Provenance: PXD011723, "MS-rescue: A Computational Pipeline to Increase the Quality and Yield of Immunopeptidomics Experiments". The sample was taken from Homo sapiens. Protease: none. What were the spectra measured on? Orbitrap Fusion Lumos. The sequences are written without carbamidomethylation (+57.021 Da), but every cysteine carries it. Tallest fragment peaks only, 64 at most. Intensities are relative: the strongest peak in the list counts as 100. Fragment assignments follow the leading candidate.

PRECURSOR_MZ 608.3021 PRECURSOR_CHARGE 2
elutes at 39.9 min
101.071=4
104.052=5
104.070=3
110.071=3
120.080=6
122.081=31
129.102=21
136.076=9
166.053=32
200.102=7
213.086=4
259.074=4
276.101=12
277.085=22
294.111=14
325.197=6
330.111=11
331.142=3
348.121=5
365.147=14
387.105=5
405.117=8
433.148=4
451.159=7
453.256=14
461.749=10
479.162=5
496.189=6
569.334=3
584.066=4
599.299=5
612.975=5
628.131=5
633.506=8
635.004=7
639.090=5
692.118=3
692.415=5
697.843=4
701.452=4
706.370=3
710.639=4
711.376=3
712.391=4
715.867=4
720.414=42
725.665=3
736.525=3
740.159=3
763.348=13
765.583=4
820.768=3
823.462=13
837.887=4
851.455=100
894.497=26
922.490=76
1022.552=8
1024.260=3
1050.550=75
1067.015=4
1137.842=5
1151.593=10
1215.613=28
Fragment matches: y1 (166.053) | y2 (294.111) | y3 (365.147) | y4 (496.189) | y7 (763.348) | b3 (325.197) | b4 (453.256) | b7 (720.414) | b8 (851.455) | b9 (922.490) | b9++ (461.749) | b10 (1050.550) | y2-H2O (276.101) | y2-NH3 (277.085) | y3-NH3 (348.121) | y4-NH3 (479.162) | a7 (692.415) | a8 (823.462) | a9 (894.497) | a10 (1022.552) | prec-H2O++ (599.299) | internal AQ (200.102) | internal MAQ (331.142) | imm Q (101.071) | imm M (104.052)
Possible identities:
  APRQPGLMAQM[+15.9949] - 99%
Modifications: oxidation on M11
Chemical formula: C50H86N16O15S2
Theoretical neutral mass: 1214.5900 Da
Intensity explained: 67%
Cleavages seen: 6 of 10
Residues the ladder does not order: A1-R3, P5-L7